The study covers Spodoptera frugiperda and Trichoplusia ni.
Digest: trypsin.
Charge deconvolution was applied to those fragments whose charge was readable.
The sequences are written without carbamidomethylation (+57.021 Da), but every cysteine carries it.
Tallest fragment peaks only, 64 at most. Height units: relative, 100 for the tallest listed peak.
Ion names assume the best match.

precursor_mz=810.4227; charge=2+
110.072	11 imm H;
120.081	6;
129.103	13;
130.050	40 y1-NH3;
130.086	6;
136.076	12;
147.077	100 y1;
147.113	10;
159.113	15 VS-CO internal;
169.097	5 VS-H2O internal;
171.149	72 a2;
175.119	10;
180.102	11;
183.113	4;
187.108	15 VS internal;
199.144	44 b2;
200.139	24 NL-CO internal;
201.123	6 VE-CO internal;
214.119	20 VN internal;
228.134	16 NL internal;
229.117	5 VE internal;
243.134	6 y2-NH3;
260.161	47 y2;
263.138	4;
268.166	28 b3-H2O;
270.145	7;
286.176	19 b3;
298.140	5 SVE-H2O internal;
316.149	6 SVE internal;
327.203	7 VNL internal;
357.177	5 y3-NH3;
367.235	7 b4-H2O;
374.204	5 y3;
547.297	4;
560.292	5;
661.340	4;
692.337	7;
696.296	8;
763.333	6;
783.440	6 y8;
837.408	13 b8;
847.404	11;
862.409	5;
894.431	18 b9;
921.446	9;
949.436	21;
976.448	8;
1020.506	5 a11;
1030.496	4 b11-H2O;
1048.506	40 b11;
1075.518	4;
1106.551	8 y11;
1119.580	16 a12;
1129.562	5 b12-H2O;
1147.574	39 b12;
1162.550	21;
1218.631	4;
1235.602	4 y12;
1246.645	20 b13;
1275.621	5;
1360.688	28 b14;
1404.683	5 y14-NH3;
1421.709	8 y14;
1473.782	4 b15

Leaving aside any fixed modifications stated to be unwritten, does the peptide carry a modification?
Nope.

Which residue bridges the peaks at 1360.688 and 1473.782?
The difference is 113.094, which corresponds to leucine or isoleucine (L/I), residue mass 113.084.

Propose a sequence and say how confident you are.
* VVSVEGEHGPGVVNLQ, confident

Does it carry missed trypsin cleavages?
No site was missed.

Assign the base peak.
m/z 147.077 is assigned as y1, that is, the last residue (Q), charge 1+.

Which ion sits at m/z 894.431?
At m/z 894.431: b9, corresponding to the first 9 residues (VVSVEGEHG), charge 1+.